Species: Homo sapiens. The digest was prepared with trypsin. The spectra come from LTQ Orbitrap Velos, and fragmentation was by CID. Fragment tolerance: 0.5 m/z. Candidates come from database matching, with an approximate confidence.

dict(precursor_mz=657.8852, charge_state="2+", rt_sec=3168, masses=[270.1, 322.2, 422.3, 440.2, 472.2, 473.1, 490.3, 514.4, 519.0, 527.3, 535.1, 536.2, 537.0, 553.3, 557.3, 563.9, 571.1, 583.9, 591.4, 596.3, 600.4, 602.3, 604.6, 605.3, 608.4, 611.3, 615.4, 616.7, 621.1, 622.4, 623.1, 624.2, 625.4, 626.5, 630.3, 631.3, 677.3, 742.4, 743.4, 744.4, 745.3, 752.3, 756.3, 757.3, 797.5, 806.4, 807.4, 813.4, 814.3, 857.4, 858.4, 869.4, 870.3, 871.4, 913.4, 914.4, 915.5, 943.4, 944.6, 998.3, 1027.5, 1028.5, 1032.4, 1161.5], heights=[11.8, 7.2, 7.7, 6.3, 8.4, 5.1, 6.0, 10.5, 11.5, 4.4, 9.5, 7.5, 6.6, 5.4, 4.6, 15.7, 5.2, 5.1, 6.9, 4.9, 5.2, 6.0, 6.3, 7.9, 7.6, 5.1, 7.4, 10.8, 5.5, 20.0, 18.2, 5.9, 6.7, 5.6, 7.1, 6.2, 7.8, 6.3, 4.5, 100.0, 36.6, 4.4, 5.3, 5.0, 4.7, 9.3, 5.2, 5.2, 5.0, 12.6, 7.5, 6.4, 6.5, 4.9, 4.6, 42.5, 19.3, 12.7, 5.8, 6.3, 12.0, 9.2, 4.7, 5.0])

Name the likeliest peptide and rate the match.
STVLGLPQHVQK(+8.01)
Certainty: secure

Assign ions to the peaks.
270.1 b3-H2O
440.2 b5-H2O
514.4 y9²⁺
519.0 y4
553.3 b6-H2O
563.9 y10²⁺
630.3 y5-NH3
744.4 y6
745.3 y6 iso1
857.4 y7
858.4 y7 iso1
914.4 y8
915.5 y8 iso1
1027.5 y9
1028.5 y9 iso1
1032.4 b10

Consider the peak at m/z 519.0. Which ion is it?
Ion y4 is the peak at m/z 519.0: the last 4 residues (HVQK), charge 1+.

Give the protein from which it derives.
NHS-like protein 3 (NHSL3, Q9P206), residues 161 to 172.

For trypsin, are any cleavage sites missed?
No missed cleavages.